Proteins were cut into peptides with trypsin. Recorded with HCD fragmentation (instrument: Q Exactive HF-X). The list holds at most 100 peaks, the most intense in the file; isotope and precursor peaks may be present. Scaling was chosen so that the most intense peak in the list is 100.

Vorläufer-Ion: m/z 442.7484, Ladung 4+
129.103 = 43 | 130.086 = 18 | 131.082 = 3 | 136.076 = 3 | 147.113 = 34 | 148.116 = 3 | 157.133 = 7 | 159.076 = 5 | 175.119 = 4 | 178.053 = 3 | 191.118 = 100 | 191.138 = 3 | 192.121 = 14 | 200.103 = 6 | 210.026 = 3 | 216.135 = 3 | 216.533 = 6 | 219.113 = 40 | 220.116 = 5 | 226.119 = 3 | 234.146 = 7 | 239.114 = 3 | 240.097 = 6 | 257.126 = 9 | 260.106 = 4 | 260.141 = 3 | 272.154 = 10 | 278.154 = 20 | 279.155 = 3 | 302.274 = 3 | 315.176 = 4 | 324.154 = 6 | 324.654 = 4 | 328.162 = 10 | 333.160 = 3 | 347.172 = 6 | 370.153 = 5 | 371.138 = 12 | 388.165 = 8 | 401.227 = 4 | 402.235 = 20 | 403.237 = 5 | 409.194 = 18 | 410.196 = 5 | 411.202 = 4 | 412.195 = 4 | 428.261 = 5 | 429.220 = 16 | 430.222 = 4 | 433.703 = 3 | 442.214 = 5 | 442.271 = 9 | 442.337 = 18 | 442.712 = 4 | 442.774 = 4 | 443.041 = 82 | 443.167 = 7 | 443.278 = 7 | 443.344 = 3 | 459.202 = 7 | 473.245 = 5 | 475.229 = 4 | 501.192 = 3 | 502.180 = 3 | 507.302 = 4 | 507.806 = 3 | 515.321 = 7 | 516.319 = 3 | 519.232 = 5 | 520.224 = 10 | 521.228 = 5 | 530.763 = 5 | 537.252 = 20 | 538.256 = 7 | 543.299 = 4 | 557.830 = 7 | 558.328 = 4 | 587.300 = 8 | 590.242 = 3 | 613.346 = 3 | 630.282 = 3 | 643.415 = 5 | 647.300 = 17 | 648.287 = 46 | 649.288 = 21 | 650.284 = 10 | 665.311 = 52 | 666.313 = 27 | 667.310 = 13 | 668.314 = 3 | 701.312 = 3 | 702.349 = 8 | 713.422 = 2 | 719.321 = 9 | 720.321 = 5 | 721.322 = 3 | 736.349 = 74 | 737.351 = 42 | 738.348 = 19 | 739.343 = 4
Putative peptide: TGRNPQTGAEIKIPASK
Certainty: 99%
Lower-ranked matches: -
PTMs: none; Calculated monoisotopic mass: 1766.9639 Da; Mass error: +0.3 ppm; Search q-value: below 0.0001; Precursor neutral mass: 1766.964 Da; Stretches of unproven order: T1-G2, P5-Q6, G8-I11, P14-A15
Fragment annotation:
  147.113 y1 +K
  234.146 y2 +S
  402.235 y4 +PA
  515.321 y5 +I
  643.415 y6 +K
  507.302 y10++
  557.830 y11++ +T
  159.076 b2 +TG
  315.176 b3 +R
  429.220 b4 +N
  129.103 y1-H2O
  130.086 y1-NH3
  216.135 y2-H2O
  613.346 y12-NH3++
  412.195 b4-NH3
  131.082 a2
  401.227 a4
  148.116 y1 isotope
  403.237 y4 isotope
  430.222 b4 isotope
  507.806 y10++ isotope
  558.328 y11++ isotope